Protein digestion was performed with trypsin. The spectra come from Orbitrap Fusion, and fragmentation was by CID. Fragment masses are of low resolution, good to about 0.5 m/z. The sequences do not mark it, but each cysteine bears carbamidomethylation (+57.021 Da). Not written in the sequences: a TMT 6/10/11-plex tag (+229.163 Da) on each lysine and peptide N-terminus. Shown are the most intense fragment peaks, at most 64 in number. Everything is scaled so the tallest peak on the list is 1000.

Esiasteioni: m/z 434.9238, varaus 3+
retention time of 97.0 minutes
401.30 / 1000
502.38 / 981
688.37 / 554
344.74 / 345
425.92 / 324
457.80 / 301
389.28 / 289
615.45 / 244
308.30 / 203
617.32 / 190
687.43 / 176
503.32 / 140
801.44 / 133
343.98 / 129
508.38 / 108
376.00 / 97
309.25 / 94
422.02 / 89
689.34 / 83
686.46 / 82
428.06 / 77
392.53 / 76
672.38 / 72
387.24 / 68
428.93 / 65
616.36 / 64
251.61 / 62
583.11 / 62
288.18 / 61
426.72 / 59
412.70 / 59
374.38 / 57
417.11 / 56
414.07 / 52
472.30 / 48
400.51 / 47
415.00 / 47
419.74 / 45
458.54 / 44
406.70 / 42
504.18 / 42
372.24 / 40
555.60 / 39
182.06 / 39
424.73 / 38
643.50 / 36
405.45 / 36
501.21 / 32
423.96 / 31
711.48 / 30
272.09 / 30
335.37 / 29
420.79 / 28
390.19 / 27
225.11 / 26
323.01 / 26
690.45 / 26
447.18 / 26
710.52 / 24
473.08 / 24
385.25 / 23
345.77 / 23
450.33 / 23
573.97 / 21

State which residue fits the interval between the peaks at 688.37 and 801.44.
The gap comes to 113.07. The residue that fits is leucine or isoleucine (L/I), residue mass 113.08.

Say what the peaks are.
- 401.30: b6^2+
- 502.38: y4
- 688.37: b5
- 344.74: b5^2+
- 457.80: b7^2+
- 389.28: y3
- 615.45: y5
- 308.30: y5^2+
- 617.32: b4
- 503.32: y4 iso1
- 801.44: b6
- 343.98: y6^2+
- 508.38: b8^2+
- 689.34: b5 iso1
- 686.46: y6
- 616.36: y5 iso1
- 288.18: y2
- 374.38: b2
- 372.24: y3-17
- 390.19: y3 iso1

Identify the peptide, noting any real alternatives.
GSDQAIITLR
Probability: 99%